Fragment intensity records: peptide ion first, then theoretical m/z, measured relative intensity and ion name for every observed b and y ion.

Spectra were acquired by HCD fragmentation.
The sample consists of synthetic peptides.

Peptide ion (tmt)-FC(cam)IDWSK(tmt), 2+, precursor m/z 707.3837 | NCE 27
(376.276,180) "y1"
(377.239,230) "b1"
(463.308,150) "y2"
(537.269,100) "b2"
(649.387,949) "y3"
(764.414,260) "y4"
(765.380,999) "b4"
(877.498,100) "y5"
(951.460,110) "b5"
(1037.529,180) "y6"
(1038.492,130) "b6"

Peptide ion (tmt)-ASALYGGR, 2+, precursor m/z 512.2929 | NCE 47
(175.119,639) "y1"
(232.140,70) "y2"
(289.162,110) "y3"
(301.207,210) "b1"
(388.239,360) "b2"
(452.225,120) "y4"
(459.276,999) "b3"
(565.309,60) "y5"
(572.361,519) "b4"
(636.346,60) "y6"
(723.378,100) "y7"
(735.424,60) "b5"
(792.445,50) "b6"

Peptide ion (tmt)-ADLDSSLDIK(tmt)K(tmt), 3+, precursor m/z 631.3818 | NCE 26
(376.276,53) "y1"
(416.234,158) "b2"
(423.812,999) "y3 2+"
(481.326,53) "y4 2+"
(624.900,473) "y7 2+"
(644.345,263) "b4"
(682.414,53) "y8 2+"
(738.956,210) "y9 2+"
(758.935,105) "b10 2+"
(796.469,105) "y10 2+"
(1046.520,368) "b8"

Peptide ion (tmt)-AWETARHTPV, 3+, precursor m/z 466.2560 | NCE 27
(215.139,999) "y2"
(301.207,24) "b1"
(316.187,72) "y3"
(391.219,48) "y7 2+"
(472.761,144) "b6 2+"
(487.287,48) "b2"
(541.291,277) "b7 2+"
(591.815,698) "b8 2+"
(609.347,12) "y5"
(616.329,96) "b3"
(640.341,12) "b9 2+"
(680.384,24) "y6"
(781.432,24) "y7"

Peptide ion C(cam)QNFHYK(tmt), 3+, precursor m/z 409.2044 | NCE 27
(270.173,75) "y2 2+"
(289.096,137) "b2"
(338.703,575) "y3 2+"
(344.137,125) "b5 2+"
(376.276,624) "y1"
(403.139,100) "b3"
(412.237,250) "y4 2+"
(469.258,637) "y5 2+"
(533.288,162) "y6 2+"
(539.339,999) "y2"
(550.208,87) "b4"
(676.398,112) "y3"
(687.267,50) "b5"

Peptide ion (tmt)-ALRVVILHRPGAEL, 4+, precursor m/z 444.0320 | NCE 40
(132.102,999) "y1"
(285.700,859) "b3 2+"
(301.207,260) "b1"
(335.234,270) "b4 2+"
(384.768,470) "b5 2+"
(414.291,260) "b2"
(429.957,330) "b9 3+"
(441.310,579) "b6 2+"
(481.315,579) "b11 3+"
(497.852,749) "b7 2+"
(504.994,170) "b12 3+"
(548.009,210) "b13 3+"
(566.382,539) "b8 2+"
(644.432,120) "b9 2+"
(721.469,110) "b11 2+"
(881.613,150) "b6"
(994.697,240) "b7"
(1131.756,140) "b8"

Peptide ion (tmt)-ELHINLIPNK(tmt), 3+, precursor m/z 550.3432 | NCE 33
(294.189,120) "y3 2+"
(305.182,130) "b3 2+"
(359.213,10) "b1"
(361.724,90) "b4 2+"
(376.276,70) "y1"
(418.745,999) "b5 2+"
(472.297,30) "b2"
(475.287,370) "b6 2+"
(490.319,50) "y2"
(531.829,20) "b7 2+"
(587.371,500) "y3"
(609.356,80) "b3"
(700.456,20) "y4"
(722.440,20) "b4"
(836.483,10) "b5"
(949.567,10) "b6"

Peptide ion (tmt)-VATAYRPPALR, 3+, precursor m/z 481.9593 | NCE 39
(175.119,769) "y1"
(228.650,30) "y4 2+"
(277.176,200) "y5 2+"
(288.203,80) "y2"
(329.239,190) "b1"
(355.227,30) "y6 2+"
(359.240,30) "y3"
(400.276,160) "b2"
(436.759,20) "y7 2+"
(446.266,400) "b6 2+"
(456.293,330) "y4"
(472.277,40) "y8 2+"
(494.793,60) "b7 2+"
(501.323,300) "b3"
(522.801,50) "y9 2+"
(543.319,30) "b8 2+"
(553.346,999) "y5"
(558.320,160) "y10 2+"
(572.361,460) "b4"
(578.837,350) "b9 2+"
(635.379,160) "b10 2+"
(735.424,130) "b5"
(1085.630,40) "b8"
(1115.632,10) "y10"

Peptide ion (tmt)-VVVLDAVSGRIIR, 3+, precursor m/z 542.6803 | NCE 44
(175.119,649) "y1"
(279.198,10) "y4 2+"
(288.203,70) "y2"
(307.708,40) "y5 2+"
(329.239,430) "b1"
(351.224,60) "y6 2+"
(400.759,50) "y7 2+"
(401.287,90) "y3"
(428.307,609) "b2"
(436.277,999) "y8 2+"
(493.791,30) "y9 2+"
(527.375,589) "b3"
(550.333,50) "y10 2+"
(599.867,80) "y11 2+"
(613.377,110) "b10 2+"
(614.410,30) "y5"
(640.460,130) "b4"
(649.401,140) "y12 2+"
(669.919,30) "b11 2+"
(701.442,60) "y6"
(726.461,30) "b12 2+"
(755.486,470) "b5"
(800.510,20) "y7"
(826.524,130) "b6"
(871.547,50) "y8"
(925.592,20) "b7"
(986.574,30) "y9"
(1099.658,30) "y10"
(1198.727,10) "y11"

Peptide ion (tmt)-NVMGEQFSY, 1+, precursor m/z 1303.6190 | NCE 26
(344.213,230) "b1"
(443.282,420) "b2"
(574.322,579) "b3"
(631.344,180) "b4"
(760.386,819) "b5"
(861.345,30) "y7"
(888.445,999) "b6"
(960.413,50) "y8"
(1035.513,989) "b7"
(1122.545,729) "b8"